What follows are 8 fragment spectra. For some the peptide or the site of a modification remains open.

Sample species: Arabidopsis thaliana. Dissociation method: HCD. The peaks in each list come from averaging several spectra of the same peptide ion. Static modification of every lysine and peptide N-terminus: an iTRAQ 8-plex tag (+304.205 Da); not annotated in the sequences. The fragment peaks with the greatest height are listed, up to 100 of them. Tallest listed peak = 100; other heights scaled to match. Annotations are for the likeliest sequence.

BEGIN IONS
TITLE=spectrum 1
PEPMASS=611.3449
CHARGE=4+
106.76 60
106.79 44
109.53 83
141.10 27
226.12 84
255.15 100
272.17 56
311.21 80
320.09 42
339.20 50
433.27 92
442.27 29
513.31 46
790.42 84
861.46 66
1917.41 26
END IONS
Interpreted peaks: y2 at 272.17, y4 at 442.27, y5 at 513.31, b1 at 433.27, b4 at 790.42, b5 at 861.46, y2-17 at 255.15, int(PAG) at 226.12, int(GM[Oxidation]D) at 320.09, int(IPAG) at 339.20
Call: QLEDALTGM[Oxidation]DLVIIPAGIPR (0.90)
Elemental formula: C101[13C]7H184N27[15N]O33S | Monoisotopic mass: 2441.3507 Da | Bonds covered: 6 of 19

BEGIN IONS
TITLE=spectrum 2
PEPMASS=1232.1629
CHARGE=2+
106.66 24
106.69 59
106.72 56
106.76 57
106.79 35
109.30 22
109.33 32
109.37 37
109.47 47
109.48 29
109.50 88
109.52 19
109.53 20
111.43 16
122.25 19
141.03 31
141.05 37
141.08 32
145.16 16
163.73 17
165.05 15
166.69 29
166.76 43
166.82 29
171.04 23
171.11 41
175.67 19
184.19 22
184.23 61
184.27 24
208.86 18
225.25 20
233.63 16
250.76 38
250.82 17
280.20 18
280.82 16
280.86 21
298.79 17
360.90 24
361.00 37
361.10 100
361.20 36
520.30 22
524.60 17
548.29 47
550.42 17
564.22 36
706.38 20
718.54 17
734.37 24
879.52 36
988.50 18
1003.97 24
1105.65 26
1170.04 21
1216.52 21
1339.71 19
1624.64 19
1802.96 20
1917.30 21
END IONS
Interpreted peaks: y8 at 879.52, y10 at 1105.65, b3 at 548.29, b4 at 734.37, a3 at 520.30, a4 at 706.38
Call: GGEWLDPPSDILPPNSLPVR (0.60)

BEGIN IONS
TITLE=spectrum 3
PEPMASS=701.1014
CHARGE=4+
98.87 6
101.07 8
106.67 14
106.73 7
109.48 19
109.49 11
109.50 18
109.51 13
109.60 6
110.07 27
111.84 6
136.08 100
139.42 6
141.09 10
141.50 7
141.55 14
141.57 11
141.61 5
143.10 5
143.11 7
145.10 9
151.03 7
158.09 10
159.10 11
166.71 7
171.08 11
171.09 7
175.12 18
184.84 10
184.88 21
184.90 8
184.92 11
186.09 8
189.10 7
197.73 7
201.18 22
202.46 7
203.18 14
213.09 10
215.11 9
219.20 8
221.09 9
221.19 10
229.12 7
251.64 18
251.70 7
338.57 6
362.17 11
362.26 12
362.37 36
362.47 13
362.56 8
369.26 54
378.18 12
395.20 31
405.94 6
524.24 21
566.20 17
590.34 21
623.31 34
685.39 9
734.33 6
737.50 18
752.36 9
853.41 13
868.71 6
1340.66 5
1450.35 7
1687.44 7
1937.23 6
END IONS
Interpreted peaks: y1 at 175.12, y3 at 395.20, y4 at 524.24, y5 at 623.31, y6 at 752.36, y7 at 853.41, b1 at 737.50, b1(2+) at 369.26, b5(2+) at 590.34, y1-17 at 158.09, y2-17 at 215.11, y3-17 at 378.18, y6-18 at 734.33, immonium Q at 101.07, immonium Y at 136.08
Call: KPESEYGSGYGGQTEVEYGR (0.90)
Elemental formula: C108[13C]14H185N31[15N]2O42 | Monoisotopic mass: 2800.3765 Da | Bonds covered: 8 of 19

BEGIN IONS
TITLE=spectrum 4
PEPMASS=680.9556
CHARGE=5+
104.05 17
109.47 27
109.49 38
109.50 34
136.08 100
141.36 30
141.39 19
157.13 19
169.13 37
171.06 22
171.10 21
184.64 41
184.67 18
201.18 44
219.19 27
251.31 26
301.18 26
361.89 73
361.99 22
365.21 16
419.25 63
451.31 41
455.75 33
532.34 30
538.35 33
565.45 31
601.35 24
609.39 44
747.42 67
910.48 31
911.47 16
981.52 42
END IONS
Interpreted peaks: y1 at 451.31, y2 at 538.35, y3 at 609.39, b1 at 419.25, b2 at 532.34, b4 at 747.42, b5 at 910.48, b6 at 981.52, b3-18 at 601.35, immonium M at 104.05, immonium Y at 136.08, b5 iso1 at 911.47
Call: NISQYAIMAIGMQVEDHQFDPVASK (0.90)
Elemental formula: C136[13C]14H238N38[15N]2O45S2 | Monoisotopic mass: 3399.7417 Da | Bonds covered: 8 of 24

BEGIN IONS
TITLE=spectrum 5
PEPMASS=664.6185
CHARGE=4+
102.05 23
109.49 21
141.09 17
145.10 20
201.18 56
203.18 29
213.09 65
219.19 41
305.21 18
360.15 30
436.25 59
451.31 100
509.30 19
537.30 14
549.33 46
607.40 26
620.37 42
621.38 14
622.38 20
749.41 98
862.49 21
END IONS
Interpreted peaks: y1 at 451.31, y3 at 607.40, b1 at 436.25, b2 at 549.33, b3 at 620.37, b4 at 749.41, b5 at 862.49, int(PD) at 213.09, int(PDF) at 360.15, immonium E at 102.05, cleaved tag at 305.21, b3 iso1 at 621.38
Call: MLAEIGTAENIPDFIEGVK (0.90)
Elemental formula: C105[13C]14H195N27[15N]2O36S | Monoisotopic mass: 2654.4451 Da | Bonds covered: 7 of 18

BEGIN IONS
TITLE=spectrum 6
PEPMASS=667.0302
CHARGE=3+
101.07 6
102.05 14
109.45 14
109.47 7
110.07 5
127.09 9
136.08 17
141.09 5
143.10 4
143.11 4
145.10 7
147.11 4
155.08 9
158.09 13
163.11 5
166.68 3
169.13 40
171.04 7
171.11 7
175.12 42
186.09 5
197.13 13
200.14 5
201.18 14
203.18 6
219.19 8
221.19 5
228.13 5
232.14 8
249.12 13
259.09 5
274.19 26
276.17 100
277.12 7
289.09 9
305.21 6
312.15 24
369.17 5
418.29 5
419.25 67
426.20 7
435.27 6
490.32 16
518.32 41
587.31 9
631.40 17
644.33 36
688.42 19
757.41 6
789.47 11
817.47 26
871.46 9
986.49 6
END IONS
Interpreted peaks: y1 at 175.12, y2 at 276.17, y5 at 587.31, y6 at 644.33, y7 at 757.41, y8 at 871.46, y9 at 986.49, b1 at 419.25, b2 at 518.32, b3 at 631.40, b4 at 688.42, b5 at 817.47, y1-17 at 158.09, a2 at 490.32, a5 at 789.47, int(GP-28) at 127.09, int(GP) at 155.08, int(PV-28) at 169.13, int(LG) at 171.11, int(PV) at 197.13, int(NL-28) at 200.14, int(NL) at 228.13, int(PVD) at 312.15, int(GPVD) at 369.17, int(PVDN) at 426.20, immonium E at 102.05
Call: NVLGEPVDNLGPVDTR (0.99)
Elemental formula: C79[13C]7H143N24[15N]O29 | Monoisotopic mass: 1998.0689 Da | Bonds covered: 12 of 15

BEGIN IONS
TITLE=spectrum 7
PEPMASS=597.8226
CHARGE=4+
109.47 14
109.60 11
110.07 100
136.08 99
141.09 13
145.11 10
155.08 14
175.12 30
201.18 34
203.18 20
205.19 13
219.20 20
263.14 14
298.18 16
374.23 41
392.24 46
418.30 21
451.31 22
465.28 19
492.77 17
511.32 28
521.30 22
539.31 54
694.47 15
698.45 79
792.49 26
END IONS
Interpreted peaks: y1 at 175.12, y6 at 698.45, b1 at 392.24, b2 at 539.31, b2-18 at 521.30, a2 at 511.32, int(VPT) at 298.18, immonium H at 110.07, immonium Y at 136.08
Call: SFIGM[Oxidation]GYYNTHVPTVILR (0.60)

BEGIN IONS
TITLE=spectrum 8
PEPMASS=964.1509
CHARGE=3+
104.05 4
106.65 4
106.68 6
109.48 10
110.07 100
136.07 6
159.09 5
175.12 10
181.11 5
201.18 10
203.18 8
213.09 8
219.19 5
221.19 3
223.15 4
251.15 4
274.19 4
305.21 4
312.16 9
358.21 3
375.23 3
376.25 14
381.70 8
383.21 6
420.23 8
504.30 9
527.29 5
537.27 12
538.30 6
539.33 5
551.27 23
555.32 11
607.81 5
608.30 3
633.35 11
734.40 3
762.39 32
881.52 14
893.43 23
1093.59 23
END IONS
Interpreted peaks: y1 at 175.12, y2 at 274.19, y3 at 375.23, b1 at 376.25, b2 at 504.30, b3 at 633.35, b4 at 762.39, b5 at 893.43, b7(2+) at 551.27, b8(2+) at 607.81, y3-17 at 358.21, y5-64 at 555.32, y8-64 at 881.52, y10-64 at 1093.59, a4 at 734.40, int(DP) at 213.09, int(HL-28) at 223.15, int(HL) at 251.15, int(PDV) at 312.16, int(HLLY) at 527.29, immonium M at 104.05, immonium H at 110.07, immonium Y at 136.07, cleaved tag at 305.21
Call: AQEEMAHLLYGADPDVVQPM[Oxidation]TVR (0.90)
Elemental formula: C118[13C]7H200N33[15N]O40S2 | Monoisotopic mass: 2889.4308 Da | Bonds covered: 10 of 22